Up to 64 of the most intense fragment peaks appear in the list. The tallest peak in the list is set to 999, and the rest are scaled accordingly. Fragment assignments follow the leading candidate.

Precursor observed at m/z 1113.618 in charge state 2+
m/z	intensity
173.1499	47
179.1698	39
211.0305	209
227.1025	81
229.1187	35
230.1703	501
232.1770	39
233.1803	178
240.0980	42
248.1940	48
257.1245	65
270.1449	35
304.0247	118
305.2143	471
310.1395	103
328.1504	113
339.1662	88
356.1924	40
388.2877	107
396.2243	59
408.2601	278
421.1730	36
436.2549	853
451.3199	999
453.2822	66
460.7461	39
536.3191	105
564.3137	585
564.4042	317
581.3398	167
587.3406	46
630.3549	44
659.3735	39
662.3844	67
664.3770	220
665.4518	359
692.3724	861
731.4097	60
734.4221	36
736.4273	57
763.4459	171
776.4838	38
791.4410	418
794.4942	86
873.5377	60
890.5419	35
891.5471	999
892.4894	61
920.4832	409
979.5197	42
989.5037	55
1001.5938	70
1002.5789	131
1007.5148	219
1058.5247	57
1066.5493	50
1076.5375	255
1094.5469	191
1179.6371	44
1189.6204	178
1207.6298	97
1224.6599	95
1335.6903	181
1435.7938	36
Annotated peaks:
- int. PE, 227.1025
- int. VE, 229.1187
- int. QQ, 257.1245
- intact tag, 305.2143
- int. PET-H2O, 310.1395
- int. PET, 328.1504
- int. QQV, 356.1924
- a1, 408.2601
- b1, 436.2549
- y1, 451.3199
- a2, 536.3191
- b2, 564.3137
- y2, 564.4042
- a3, 664.3770
- y3, 665.4518
- b3, 692.3724
- a4, 763.4459
- y4-H2O, 776.4838
- b4, 791.4410
- y4, 794.4942
- y5-H2O, 873.5377
- y5, 891.5471
- a5, 892.4894
- b5, 920.4832
- a6, 979.5197
- b6-H2O, 989.5037
- y6-H2O, 1001.5938
- y6-NH3, 1002.5789
- b6, 1007.5148
- a7, 1066.5493
- b7-H2O, 1076.5375
- b7, 1094.5469
- a8, 1179.6371
- b8-H2O, 1189.6204
- b8, 1207.6298
- b9, 1335.6903
- y10, 1435.7938
Proposed peptide: [+304.2071]-MQQVESSLQPETLK[+304.2071] [secure, 99%]
PTMs: a TMTpro tag on the N-terminus and a TMTpro tag on K14
Molecular formula: C84[13C]14H166N20[15N]4O31S
Calculated mass: 2225.2223 Da
Share of listed intensity explained: 80%
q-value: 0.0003

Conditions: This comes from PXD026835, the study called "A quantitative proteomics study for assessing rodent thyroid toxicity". Taxon: Rattus norvegicus. Conditions of this sample: strain: Wistar (RjHan:WI), male; material: liver; fraction: 1. Protease for the digest: trypsin. Data were collected with HCD fragmentation on Q Exactive HF.